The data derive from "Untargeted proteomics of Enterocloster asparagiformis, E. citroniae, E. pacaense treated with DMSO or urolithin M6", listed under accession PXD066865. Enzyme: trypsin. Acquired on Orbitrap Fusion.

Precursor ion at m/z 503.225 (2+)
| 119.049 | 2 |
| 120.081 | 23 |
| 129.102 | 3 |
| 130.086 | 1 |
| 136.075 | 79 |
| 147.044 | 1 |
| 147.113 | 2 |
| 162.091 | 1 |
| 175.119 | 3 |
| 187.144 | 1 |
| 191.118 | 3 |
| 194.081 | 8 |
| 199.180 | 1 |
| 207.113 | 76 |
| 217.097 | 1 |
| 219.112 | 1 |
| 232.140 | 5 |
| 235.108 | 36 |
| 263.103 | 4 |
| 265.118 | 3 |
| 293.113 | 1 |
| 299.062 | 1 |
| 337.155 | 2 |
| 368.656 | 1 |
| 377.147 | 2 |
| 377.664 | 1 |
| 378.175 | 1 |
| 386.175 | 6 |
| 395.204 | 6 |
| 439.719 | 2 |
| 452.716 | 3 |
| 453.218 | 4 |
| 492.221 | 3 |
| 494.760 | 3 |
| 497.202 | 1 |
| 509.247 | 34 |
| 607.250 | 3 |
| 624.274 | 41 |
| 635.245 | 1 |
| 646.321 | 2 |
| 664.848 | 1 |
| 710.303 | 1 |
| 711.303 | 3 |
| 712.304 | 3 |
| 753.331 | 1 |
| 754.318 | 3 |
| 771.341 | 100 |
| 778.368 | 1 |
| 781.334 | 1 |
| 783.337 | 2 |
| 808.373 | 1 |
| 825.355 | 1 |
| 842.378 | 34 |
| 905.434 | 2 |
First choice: YAFDNYGR, 99%
PTMs: none; Formula: C46H60N12O14; Monoisotopic mass: 1004.4352 Da; Share of listed intensity explained: 89%; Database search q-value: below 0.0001; Neutral mass: 1004.435 Da; Order not fixed by the main ion series: none
Ions assigned:
ion	m/z
immonium F	120.081
immonium Y	136.075
y1	175.119
internal AF-CO	191.118
a2	207.113
b2-H2O	217.097
internal AF	219.112
y2	232.140
b2	235.108
internal FD	263.103
internal FDN	377.147
y6-NH3^2	377.664
y3-NH3	378.175
y6^2	386.175
y3	395.204
y4-NH3	492.221
b4	497.202
y4	509.247
y5-NH3	607.250
y5	624.274
y6-H2O	753.331
y6-NH3	754.318
y6	771.341
y7-NH3	825.355
y7	842.378